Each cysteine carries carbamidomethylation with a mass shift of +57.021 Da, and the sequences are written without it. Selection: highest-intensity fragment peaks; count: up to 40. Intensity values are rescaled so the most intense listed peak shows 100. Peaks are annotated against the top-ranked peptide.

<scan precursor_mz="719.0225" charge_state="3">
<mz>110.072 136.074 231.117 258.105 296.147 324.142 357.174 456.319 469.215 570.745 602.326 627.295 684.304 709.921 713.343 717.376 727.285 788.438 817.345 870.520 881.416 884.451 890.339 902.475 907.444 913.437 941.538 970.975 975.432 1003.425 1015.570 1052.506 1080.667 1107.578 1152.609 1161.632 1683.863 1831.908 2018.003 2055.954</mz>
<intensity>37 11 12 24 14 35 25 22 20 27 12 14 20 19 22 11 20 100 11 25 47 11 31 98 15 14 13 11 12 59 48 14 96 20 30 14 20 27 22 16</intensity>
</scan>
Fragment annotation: {"immonium H": 110.072, "immonium Y": 136.074, "a2": 296.147, "b2": 324.142, "b9²⁺": 570.745, "b10²⁺": 627.295, "b11²⁺": 684.304, "parent-NH3³⁺": 713.343, "b6": 727.285, "y7": 788.438, "b7": 890.339, "y8": 902.475, "y16-H2O²⁺": 907.444, "a8": 975.432, "b8": 1003.425, "y9": 1015.570, "y10": 1152.609, "y16": 1831.908, "y17": 2018.003}
Top candidate: HWNSSDYLHLNPANFAIR, probability 0.90
PTMs: none
Mass error: +2.9 ppm
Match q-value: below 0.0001
Residues the ladder does not order: N3-D6, P12-R18

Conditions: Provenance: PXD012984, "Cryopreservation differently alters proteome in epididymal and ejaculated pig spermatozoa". Source organism: Sus scrofa domesticus. Recorded for this sample: material: spermatozoa. Proteolysis was carried out with trypsin. Analysis was carried out on TripleTOF 5600.